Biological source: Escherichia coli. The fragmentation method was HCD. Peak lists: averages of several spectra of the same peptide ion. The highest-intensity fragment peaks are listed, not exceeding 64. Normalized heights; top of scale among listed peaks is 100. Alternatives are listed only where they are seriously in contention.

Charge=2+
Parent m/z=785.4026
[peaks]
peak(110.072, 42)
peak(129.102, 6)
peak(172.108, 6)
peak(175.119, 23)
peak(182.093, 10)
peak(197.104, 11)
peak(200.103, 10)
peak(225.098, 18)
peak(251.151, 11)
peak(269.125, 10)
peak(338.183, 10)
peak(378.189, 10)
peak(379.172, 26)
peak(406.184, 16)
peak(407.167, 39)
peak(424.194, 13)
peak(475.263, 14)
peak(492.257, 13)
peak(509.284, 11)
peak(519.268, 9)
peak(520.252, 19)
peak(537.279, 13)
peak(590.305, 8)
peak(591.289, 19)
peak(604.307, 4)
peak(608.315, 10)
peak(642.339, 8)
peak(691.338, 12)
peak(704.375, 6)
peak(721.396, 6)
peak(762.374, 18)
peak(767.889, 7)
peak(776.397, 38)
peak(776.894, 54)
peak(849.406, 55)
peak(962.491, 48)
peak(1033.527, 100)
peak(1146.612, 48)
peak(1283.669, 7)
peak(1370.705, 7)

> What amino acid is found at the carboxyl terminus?
Residue: arginine (R).

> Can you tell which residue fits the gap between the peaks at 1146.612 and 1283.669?
A gap of 137.057 fits histidine (H), residue mass 137.059.

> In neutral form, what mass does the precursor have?
The value is 1568.791 Da, the product of (m/z − 1.00728) and 2.

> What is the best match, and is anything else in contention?
1) QASHLALSASETAQR, very strong

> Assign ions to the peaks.
mz,ion
1033.527,y10+
849.406,y8+
776.894,precursor-NH3++
962.491,y9+
1146.612,y11+
110.072,immonium H
407.167,b4-NH3+
776.397,precursor-H2O++
175.119,y1+
520.252,b5-NH3+
591.289,b6-NH3+
225.098,internal SH
762.374,y7+
406.184,b4-H2O+
475.263,y4+
424.194,b4+
537.279,b5+
691.338,y6+
251.151,internal HL
197.104,internal SH-CO
509.284,a5+
269.125,b3-H2O+
338.183,internal SHL
200.103,b2+
182.093,b2-H2O+
608.315,b6+
519.268,b5-H2O+
642.339,y12++
590.305,b6-H2O+
1370.705,y13+
1283.669,y12+
704.375,b7-NH3+
721.396,b7+
172.108,a2+
604.307,y5+

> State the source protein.
Methyl-accepting chemotaxis protein I (tsr, P02942), residues 325 to 339.

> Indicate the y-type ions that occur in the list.
y1, y4, y5, y6, y7, y8, y9, y10, y11, y12 and y13.

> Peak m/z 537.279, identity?
m/z 537.279 represents b5+, namely the first 5 residues (QASHL), charge 1+.